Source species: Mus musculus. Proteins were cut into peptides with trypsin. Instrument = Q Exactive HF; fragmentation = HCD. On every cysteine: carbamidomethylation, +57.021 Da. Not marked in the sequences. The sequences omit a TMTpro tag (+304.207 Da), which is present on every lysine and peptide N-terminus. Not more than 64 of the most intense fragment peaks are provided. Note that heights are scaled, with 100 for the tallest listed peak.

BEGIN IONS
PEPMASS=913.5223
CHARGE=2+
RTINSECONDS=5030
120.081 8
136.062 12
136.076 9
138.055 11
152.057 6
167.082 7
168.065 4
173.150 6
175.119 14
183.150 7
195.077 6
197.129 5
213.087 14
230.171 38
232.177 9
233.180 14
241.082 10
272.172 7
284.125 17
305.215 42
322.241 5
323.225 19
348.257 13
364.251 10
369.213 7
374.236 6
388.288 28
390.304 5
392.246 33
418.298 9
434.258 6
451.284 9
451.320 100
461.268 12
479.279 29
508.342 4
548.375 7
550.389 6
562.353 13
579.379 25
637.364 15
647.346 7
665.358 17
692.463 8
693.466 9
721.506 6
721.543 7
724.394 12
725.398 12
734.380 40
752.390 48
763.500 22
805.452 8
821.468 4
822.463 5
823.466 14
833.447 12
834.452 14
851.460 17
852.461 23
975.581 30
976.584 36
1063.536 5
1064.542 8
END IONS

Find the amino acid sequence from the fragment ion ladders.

The precursor is at m/z 913.5223, its charge is 2+, and its neutral mass is 1825.030 Da.

y-ion ladder, read starting at the C-terminus, from H2O plus a proton (19.018):
y1 451.320: +432.302 = K(+304.21)
y2 579.379: +128.059 = Q
y3 692.463: +113.084 = L/I
y4 763.500: +71.037 = A
y6 975.581: +212.081 = a gap that may be D + P (this step gives no order)
Last y -> MH+ (whole peptide): 850.46 = a gap (residues unknown)

b ions read from the N-terminal end; the starting point is a proton (1.007):
b1 392.246: +391.239 = S with the terminal +304.21
b2 479.279: +87.033 = S
b3 665.358: +186.079 = W
b4 752.390: +87.032 = S
b5 851.460: +99.070 = V
b7 1063.536: +212.076 = a gap that may be D + P (this step gives no order)

The steps fix SSWSV[gap 212.076]ALQK, where a mass stands for residues that they leave open. Any L could be I.

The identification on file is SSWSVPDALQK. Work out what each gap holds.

The gap of 212.076 is PD, calculated 212.080.
Total: 1825.023 Da calculated, 1825.030 Da from the precursor.

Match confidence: 0.99
Matched peaks:
| m/z | ion |
|---|---|
| 197.129 | VP internal |
| 213.087 | PD internal |
| 284.125 | PDA internal |
| 305.215 | cleaved tag |
| 364.251 | a1 |
| 392.246 | b1 |
| 451.284 | a2 |
| 451.320 | y1 |
| 461.268 | b2-H2O |
| 479.279 | b2 |
| 562.353 | y2-NH3 |
| 579.379 | y2 |
| 637.364 | a3 |
| 647.346 | b3-H2O |
| 665.358 | b3 |
| 692.463 | y3 |
| 724.394 | a4 |
| 734.380 | b4-H2O |
| 752.390 | b4 |
| 763.500 | y4 |
| 823.466 | a5 |
| 833.447 | b5-H2O |
| 851.460 | b5 |
| 975.581 | y6 |
| 976.584 | y6 isotope |
| 1063.536 | b7 |